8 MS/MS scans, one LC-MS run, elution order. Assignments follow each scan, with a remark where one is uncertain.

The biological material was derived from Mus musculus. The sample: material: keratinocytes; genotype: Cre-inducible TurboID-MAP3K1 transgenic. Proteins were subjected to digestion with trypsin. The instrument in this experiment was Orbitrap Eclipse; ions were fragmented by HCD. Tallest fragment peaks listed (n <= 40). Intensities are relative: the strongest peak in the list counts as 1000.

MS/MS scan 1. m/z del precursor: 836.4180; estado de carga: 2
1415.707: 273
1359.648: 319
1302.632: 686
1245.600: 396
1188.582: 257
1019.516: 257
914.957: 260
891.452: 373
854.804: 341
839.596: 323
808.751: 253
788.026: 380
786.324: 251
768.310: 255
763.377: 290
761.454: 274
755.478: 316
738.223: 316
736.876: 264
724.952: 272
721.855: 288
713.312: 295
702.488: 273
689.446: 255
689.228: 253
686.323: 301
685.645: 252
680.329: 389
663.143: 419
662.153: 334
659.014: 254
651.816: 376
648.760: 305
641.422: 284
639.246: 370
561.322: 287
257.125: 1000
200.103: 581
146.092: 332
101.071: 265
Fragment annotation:
891.452	y8
1019.516	y10 +AG
1245.600	y12 +PE
1302.632	y13 +G
651.816	y13^2
1359.648	y14 +G
680.329	y14^2
736.876	y15^2 +I
200.103	b2 +AQ
763.377	b16^2
101.071	imm Q
Suggested sequence: AQIGGPEAGKSE[Carbamidomethyl]QSGAK
Estimated probability: 0.15
Could also be: AQIGGPE[Carbamidomethyl]AGKSEQSGAK (0.10); AQIGGPEAGK[Carbamidomethyl]SEQSGAK (0.05)

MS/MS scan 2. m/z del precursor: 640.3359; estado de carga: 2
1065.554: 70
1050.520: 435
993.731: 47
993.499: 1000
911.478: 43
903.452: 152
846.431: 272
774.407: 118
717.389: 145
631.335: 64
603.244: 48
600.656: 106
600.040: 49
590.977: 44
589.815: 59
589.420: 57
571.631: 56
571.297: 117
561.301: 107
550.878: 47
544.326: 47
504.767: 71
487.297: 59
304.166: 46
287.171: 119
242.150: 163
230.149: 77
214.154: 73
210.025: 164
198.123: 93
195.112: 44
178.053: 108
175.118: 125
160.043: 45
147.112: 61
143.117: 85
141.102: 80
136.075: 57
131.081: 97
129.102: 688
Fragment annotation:
175.118	y1 +R
487.297	y4 +QAL
717.389	y6 +TE
903.452	y7 +E[Carbamidomethyl]
1050.520	y8 +F
589.815	y9^2 +K
230.149	b2 +TK
631.335	precursor-18^2
Suggested sequence: TKFE[Carbamidomethyl]TEQALR
Estimated probability: 0.30
Could also be: [Carbamidomethyl]-TKFETEQALR (0.25); TK[Carbamidomethyl]FETEQALR (0.10); TKFETE[Carbamidomethyl]QALR (0.05)

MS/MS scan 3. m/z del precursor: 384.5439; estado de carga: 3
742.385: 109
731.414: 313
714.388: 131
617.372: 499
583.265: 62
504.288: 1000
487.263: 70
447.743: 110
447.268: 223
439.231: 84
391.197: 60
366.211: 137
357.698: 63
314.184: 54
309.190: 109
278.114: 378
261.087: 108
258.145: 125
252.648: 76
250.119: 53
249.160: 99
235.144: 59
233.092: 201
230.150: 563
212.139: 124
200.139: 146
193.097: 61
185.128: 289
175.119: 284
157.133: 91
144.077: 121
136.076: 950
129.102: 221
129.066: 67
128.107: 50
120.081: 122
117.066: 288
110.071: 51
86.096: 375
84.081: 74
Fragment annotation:
175.119	y1 +R
447.268	y4 +GSK
504.288	y5 +G
252.648	y5^2
617.372	y6 +L
309.190	y6^2
731.414	y7 +N
366.211	y7^2
447.743	y8^2 +Y
258.145	b2 +[Carbamidomethyl]-SL
487.263	y5-17
714.388	y7-17
357.698	y7-17^2
439.231	y8-17^2
117.066	a1
230.150	a2
250.119	int(YN-28)
278.114	int(YN)
391.197	int(LYN)
84.081	imm K-17
86.096	imm L/I
136.076	imm Y
Suggested sequence: [Carbamidomethyl]-SLYNLGGSKR
Estimated probability: 0.65
Could also be: none

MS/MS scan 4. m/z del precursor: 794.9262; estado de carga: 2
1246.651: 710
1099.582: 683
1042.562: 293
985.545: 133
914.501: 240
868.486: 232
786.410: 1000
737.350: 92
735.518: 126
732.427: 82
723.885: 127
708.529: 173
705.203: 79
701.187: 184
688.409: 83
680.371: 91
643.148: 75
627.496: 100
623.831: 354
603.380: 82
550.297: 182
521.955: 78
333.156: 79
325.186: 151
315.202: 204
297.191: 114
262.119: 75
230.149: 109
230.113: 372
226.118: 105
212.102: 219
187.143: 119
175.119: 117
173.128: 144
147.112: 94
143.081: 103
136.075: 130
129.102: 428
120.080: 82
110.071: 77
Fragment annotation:
175.119	y1 +R
786.410	y7
914.501	y8 +K
985.545	y9 +A
1042.562	y10 +G
1099.582	y11 +G
550.297	y11^2
1246.651	y12 +F
623.831	y12^2
680.371	y13^2 +I
723.885	y14^2 +S
143.081	b2 +AA
230.113	b3 +S
212.102	b3-18
325.186	b4-18
262.119	int(FGG)
297.191	int(AKP)
333.156	int(FGGA)
120.080	imm F
Suggested sequence: AASIFGGAKPVD[Carbamidomethyl]TAAR
Estimated probability: 0.65
Could also be: none

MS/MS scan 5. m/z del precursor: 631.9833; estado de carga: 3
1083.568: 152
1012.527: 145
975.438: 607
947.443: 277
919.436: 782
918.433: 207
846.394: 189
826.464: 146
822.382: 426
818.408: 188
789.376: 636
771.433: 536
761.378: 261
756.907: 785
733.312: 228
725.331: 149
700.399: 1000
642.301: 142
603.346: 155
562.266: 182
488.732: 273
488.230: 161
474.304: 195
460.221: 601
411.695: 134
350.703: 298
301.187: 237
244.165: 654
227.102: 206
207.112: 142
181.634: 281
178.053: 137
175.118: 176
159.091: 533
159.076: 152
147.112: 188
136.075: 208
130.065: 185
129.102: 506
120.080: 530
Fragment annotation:
147.112	y1 +K
244.165	y2 +P
826.464	y8
1012.527	y9 +E[Carbamidomethyl]
1083.568	y10 +A
756.907	y14^2
129.102	y1-18
207.112	a2
120.080	imm F
Suggested sequence: FSM[Oxidation]PGFKAE[Carbamidomethyl]GPEVSLPK
Estimated probability: 0.20
Could also be: FSM[Oxidation]PGFKAEGPE[Carbamidomethyl]VSLPK (0.15)

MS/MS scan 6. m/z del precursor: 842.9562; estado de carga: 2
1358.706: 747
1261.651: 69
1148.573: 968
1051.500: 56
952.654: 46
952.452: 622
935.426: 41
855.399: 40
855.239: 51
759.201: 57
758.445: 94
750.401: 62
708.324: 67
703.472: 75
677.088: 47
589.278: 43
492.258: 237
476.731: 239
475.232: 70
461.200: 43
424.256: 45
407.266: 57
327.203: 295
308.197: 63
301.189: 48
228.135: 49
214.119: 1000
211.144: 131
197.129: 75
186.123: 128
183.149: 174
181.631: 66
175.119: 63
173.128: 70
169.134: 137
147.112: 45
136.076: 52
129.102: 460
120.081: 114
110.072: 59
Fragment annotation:
175.119	y1 +R
492.258	y4 +PGY
708.324	y6 +SE
855.399	y7 +F
952.452	y8 +P
476.731	y8^2
1148.573	y10 +PV
1261.651	y11 +L
1358.706	y12 +P
214.119	b2 +[Carbamidomethyl]-VG
327.203	b3 +L
424.256	b4 +P
475.232	y4-17
935.426	y8-17
129.102	a1
186.123	a2
169.134	int(PV-28)
183.149	int(LP-28)
197.129	int(PV)
211.144	int(LP)
308.197	int(PLP)
407.266	int(PLPV)
461.200	int(PFSE)
120.081	imm F
136.076	imm Y
Suggested sequence: [Carbamidomethyl]-VGLPLPVPFSEPGYR
Estimated probability: 0.70
Could also be: none

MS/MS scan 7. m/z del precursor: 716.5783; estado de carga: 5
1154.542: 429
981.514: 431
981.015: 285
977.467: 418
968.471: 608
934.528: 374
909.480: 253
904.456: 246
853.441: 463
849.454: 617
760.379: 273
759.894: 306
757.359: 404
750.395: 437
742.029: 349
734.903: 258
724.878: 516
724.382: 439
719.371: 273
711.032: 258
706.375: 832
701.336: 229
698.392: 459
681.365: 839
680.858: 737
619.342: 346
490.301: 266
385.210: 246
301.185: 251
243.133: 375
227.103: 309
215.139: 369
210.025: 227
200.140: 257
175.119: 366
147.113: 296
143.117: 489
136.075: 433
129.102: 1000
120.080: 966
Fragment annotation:
147.113	y1 +K
301.185	y3 +GP
680.858	y13^2
724.382	y14^2 +S
759.894	y15^2 +A
750.395	b9
849.454	b10 +V
981.015	b21^2
129.102	y1-18
385.210	int(DIGV)
120.080	imm F
681.365	y13^2 M+1
724.878	y14^2 M+1
981.514	b21^2 M+1
Suggested sequence: GSGLGLHGAVPDIGVKGPSFNVASPESDFGVSLKGPK isolated at M+1
Estimated probability: 0.60
Could also be: none

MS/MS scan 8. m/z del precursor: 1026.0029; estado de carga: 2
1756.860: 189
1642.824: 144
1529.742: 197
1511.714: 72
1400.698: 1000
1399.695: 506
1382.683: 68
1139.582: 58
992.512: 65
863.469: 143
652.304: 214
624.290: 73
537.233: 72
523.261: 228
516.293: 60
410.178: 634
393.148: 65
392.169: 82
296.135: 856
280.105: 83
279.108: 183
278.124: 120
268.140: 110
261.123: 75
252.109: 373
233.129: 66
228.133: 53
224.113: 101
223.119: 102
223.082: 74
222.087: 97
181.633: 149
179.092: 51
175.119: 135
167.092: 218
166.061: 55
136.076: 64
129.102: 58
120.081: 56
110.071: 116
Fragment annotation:
175.119	y1 +R
516.293	y4 +NNL
863.469	y7 +SFI
992.512	y8 +E
1139.582	y9 +F
1399.695	y11 +PY
296.135	b2 +TH[Carbamidomethyl]
410.178	b3 +N
523.261	b4 +L
652.304	b5 +E
1382.683	y11-17
1511.714	y12-17
278.124	b2-18
392.169	b3-18
393.148	b3-17
268.140	a2
228.133	int(NL)
233.129	int(PY-28)
261.123	int(PY)
537.233	int(EPYF)
110.071	imm H
120.081	imm F
136.076	imm Y
Suggested sequence: TH[Carbamidomethyl]NLEPYFESFINNLR
Estimated probability: 0.50
Could also be: [Carbamidomethyl]-THNLEPYFESFINNLR (0.25)